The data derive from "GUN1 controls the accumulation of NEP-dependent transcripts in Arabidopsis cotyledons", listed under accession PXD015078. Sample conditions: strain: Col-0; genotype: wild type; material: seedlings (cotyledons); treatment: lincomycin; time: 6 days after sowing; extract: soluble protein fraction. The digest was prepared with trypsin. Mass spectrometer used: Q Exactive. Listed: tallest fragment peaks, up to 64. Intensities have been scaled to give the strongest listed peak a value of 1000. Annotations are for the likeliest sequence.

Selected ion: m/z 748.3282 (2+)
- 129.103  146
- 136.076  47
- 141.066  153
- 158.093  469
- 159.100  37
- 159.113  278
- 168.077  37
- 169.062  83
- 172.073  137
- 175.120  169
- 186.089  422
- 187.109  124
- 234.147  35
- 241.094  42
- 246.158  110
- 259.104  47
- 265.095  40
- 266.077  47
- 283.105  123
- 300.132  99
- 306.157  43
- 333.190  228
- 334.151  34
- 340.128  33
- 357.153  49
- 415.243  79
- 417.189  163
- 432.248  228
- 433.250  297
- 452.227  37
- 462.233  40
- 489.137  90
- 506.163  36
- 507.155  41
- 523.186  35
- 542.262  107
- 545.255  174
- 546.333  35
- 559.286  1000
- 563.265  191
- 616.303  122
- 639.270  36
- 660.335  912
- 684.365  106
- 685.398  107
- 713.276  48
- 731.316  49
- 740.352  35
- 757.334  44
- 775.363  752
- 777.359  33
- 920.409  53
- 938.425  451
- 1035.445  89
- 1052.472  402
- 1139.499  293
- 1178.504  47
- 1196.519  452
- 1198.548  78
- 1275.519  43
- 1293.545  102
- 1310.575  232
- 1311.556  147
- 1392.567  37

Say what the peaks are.
136.076 (Y immonium), 158.093 (a2), 168.077 (b2-18), 169.062 (b2-17), 172.073 (internal NG), 175.120 (y1), 186.089 (b2), 241.094 (internal NGS-18), 246.158 (y2), 259.104 (internal NGS), 283.105 (b3-17), 300.132 (b3), 333.190 (y3), 340.128 (b4-17), 357.153 (b4), 462.233 (y4), 542.262 (y5-17), 559.286 (y5), 660.335 (y6), 775.363 (y7), 920.409 (y8-18), 938.425 (y8), 1035.445 (y9-17), 1052.472 (y9), 1139.499 (y10), 1178.504 (y11-18), 1196.519 (y11), 1293.545 (y12-17), 1310.575 (y12)

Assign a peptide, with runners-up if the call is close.
NANGSNYDTPESAR (confident, 99%)